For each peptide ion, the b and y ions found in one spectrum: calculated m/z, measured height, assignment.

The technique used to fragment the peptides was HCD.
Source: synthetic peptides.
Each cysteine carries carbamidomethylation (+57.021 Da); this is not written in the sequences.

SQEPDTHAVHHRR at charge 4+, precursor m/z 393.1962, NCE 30
175.12 34 y1
216.10 39 b2
234.64 11 y3++
303.17 11 y4++
304.84 38 y7+++
331.22 2 y2
338.52 56 y8+++
345.14 7 b3
352.71 22 y5++
376.86 8 y9+++
388.23 100 y6++
409.21 91 y10+++
456.75 65 y7++
468.28 6 y3
507.28 81 y8++
564.79 92 y9++
613.32 48 y10++

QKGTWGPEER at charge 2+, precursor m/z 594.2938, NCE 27
175.12 11 y1
257.16 6 b2
304.16 19 y2
314.18 3 b3
530.26 39 y4
587.28 86 y5
601.31 3 b5
773.36 42 y6
874.41 14 y7
931.43 100 y8

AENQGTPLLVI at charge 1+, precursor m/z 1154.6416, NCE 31
201.09 11 b2
315.13 12 b3
344.25 8 y3
443.19 28 b4
500.21 14 b5
554.39 100 y5
601.26 40 b6
811.39 23 b8
924.48 24 b9

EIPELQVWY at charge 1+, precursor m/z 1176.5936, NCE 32
243.13 8 b2
340.19 100 b3
368.16 16 y2
467.23 2 y3
469.23 23 b4
582.31 16 b5
595.29 3 y4
708.37 4 y5
710.37 22 b6
809.44 20 b7
934.47 15 y7
995.52 6 b8

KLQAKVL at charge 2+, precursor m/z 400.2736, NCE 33
132.10 72 y1
231.17 32 y2
242.19 16 b2
285.19 4 b5++
334.73 28 b6++
359.27 24 y3
370.24 28 b3
430.30 20 y4
441.28 76 b4
558.36 32 y5
569.38 100 b5
668.45 24 b6
671.45 28 y6

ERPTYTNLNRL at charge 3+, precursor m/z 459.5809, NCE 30
132.10 2 y1
258.17 6 y4++
286.15 17 b2
288.20 11 y2
324.16 5 b5++
374.68 13 b6++
402.25 99 y3
484.25 76 b4
488.25 4 b8++
515.33 72 y4
545.27 11 b9++
546.30 2 y9++
623.32 4 b10++
624.35 2 y10++
629.37 100 y5
647.31 70 b5
730.42 25 y6
748.36 13 b6
862.41 24 b7

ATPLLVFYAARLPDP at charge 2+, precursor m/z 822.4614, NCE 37
116.07 27 y1
173.09 11 b2
231.10 13 y2
270.14 12 b3
328.15 24 y3
383.23 27 b4
441.23 12 y4
496.31 20 b5
597.34 17 y5
668.37 23 y6
739.41 39 y7
902.47 51 y8
1049.54 100 y9
1148.61 66 y10
1203.69 24 b11
1261.69 33 y11
1316.77 5 b12
1374.78 8 y12
1471.83 7 y13

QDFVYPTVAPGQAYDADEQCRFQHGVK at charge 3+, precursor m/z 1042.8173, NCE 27
244.09 15 b2
303.20 3 y3
391.16 40 b3
440.26 4 y4
490.23 23 b4
653.29 8 b5
715.39 1 y6
737.85 2 y12++
950.46 1 b8
1004.95 3 y17++
1031.52 1 y8
1053.48 46 y18++
1089.00 29 y19++
1138.53 6 y20++
1159.58 2 y9
1189.05 7 y21++
1237.58 100 y22++
1288.62 5 y10
1319.11 29 y23++
1368.65 4 y24++
1442.18 2 y25++
1474.69 7 y12
1589.71 2 y13
1752.78 1 y14

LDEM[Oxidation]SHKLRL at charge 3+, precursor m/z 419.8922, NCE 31
132.10 8 y1
229.12 15 b2
288.20 29 y2
333.72 21 y5++
377.24 21 y6++
401.29 41 y3
450.76 23 y7++
515.28 26 y8++
529.38 52 y4
563.79 12 b9++
572.79 100 y9++
666.44 36 y5
753.47 58 y6
900.51 6 y7

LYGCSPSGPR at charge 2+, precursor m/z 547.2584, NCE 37
175.12 2 y1
272.17 2 y2
277.15 7 b2
329.19 3 y3
334.18 3 b3
416.23 2 y4
513.28 24 y5
600.31 20 y6
760.34 12 y7
817.36 100 y8
980.43 23 y9

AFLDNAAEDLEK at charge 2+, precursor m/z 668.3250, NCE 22
147.11 10 y1
219.11 100 b2
276.16 9 y2
332.20 28 b3
389.24 6 y3
445.22 3 y8++
447.22 16 b4
504.27 15 y4
559.27 71 y10++
561.27 9 b5
632.30 16 b6
632.81 19 y11++
633.31 38 y5
703.34 3 b7
704.35 65 y6
775.38 26 y7
832.38 3 b8
889.43 32 y8
947.41 1 b9
1004.45 72 y9
1060.49 1 b10
1117.54 62 y10
1189.54 3 b11

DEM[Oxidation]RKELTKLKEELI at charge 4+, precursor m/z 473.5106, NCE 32
132.10 71 y1
245.08 8 b2
245.19 4 y2
338.66 1 b5++
403.18 11 b6++
420.89 2 b10+++
459.72 8 b7++
463.59 3 b11+++
506.60 8 b12+++
510.24 4 b8++
548.21 2 b4
549.62 61 b13+++
574.29 10 b9++
587.31 100 b14+++
630.83 6 b10++
676.31 3 b5
694.88 7 b11++
744.45 2 y6
759.40 4 b12++
805.35 2 b6
823.92 11 b13++
918.43 1 b7

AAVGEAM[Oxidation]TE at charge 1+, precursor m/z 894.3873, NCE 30
242.15 34 b3
249.11 51 y2
299.17 40 b4
396.14 100 y3
428.21 80 b5
467.18 58 y4
499.25 95 b6
646.29 65 b7
653.24 61 y6
747.33 38 b8
752.31 95 y7